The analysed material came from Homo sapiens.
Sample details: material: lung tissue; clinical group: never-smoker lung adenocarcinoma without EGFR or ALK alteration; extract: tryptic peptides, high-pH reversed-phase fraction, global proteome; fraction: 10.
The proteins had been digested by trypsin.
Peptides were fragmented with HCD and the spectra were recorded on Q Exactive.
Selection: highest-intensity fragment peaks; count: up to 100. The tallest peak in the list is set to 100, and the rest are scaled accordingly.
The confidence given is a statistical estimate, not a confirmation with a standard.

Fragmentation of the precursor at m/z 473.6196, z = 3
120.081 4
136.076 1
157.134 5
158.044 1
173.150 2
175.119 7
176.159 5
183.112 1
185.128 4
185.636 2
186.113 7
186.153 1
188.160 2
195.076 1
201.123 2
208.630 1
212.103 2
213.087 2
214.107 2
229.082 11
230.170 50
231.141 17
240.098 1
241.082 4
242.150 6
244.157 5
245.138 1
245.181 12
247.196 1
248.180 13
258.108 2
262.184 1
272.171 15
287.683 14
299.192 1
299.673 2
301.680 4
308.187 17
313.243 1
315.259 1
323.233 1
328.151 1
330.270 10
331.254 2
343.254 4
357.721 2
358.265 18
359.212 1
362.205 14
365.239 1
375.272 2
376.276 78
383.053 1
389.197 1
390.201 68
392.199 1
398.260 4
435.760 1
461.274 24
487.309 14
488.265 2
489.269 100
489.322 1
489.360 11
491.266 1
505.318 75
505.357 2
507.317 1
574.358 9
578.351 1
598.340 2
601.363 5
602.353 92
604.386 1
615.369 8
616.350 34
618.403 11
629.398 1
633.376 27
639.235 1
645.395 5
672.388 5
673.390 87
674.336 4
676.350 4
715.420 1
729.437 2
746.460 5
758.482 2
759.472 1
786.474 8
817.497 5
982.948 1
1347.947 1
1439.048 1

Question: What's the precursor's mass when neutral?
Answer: In daltons, 1417.837, from (m/z − 1.00728) × 3.

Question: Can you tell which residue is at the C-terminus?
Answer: K, that is, lysine.

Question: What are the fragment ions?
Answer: y1+ (376.276) | y2+ (505.318) | y3+ (633.376) | y4+ (746.460) | y5+ (817.497) | b1+ (390.201) | b2+ (489.269) | b3+ (602.353) | b4+ (673.390) | b5+ (786.474) | y1-H2O+ (358.265) | y2-H2O+ (487.309) | y2-H2O++ (244.157) | y3-H2O+ (615.369) | y3-NH3+ (616.350) | y3-H2O++ (308.187) | y4-NH3+ (729.437) | a1+ (362.205) | a2+ (461.274) | a3+ (574.358) | a4+ (645.395) | a5+ (758.482) | int(IA-CO) (157.134) | int(IA) (185.128) | int(QE-H2O) (240.098) | int(LQ) (242.150) | int(QE) (258.108) | intact tag (230.170)

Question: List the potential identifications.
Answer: [+229.1629]-C[+57.0215]VIALQEK[+229.1629]
Conf.: confident, 99%
Other possibilities: none

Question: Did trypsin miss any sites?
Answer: Missed cleavages: none.

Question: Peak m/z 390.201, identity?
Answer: The peak at m/z 390.201 is the ion b1+, which here means the first residue (C), charge 1+.